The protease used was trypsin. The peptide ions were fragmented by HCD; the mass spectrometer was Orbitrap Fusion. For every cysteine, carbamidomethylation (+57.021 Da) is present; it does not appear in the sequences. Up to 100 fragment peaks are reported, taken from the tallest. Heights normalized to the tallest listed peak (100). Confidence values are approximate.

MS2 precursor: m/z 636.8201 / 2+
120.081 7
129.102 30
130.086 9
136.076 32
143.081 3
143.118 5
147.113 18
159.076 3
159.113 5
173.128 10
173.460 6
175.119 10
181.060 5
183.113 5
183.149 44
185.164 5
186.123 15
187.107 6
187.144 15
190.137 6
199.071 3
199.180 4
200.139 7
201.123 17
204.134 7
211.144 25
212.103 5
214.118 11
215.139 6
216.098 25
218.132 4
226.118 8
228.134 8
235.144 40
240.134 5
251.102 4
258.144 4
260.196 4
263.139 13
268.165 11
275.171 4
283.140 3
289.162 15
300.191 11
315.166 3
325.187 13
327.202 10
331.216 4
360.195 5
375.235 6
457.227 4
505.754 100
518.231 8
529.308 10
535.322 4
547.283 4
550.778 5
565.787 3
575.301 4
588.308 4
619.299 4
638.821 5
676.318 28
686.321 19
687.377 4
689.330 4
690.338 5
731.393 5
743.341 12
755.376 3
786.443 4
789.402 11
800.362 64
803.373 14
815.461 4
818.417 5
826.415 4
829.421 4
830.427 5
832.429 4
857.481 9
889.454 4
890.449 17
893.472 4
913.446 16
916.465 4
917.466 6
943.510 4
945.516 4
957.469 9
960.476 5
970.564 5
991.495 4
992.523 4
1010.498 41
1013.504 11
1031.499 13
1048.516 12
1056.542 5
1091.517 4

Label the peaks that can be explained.
y12^2+ (505.75) | y10 (800.36) | y12 (1010.50) | a2 (235.14) | immonium Y (136.08) | y8 (686.32) | y11 (913.45) | y3 (289.16) | internal-PLGG (325.19) | b2 (263.14) | y9 (743.34) | internal-PLG (268.17) | y1 (175.12) | internal-LGG (228.13) | internal-GPA (226.12) | y6 (518.23) | internal-GGP (212.10) | b3 (360.20) | y11^2+ (457.23) | internal-GGPA (283.14)

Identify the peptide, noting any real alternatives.
YVPLGGPAGGDGGR
Conf.: 0.99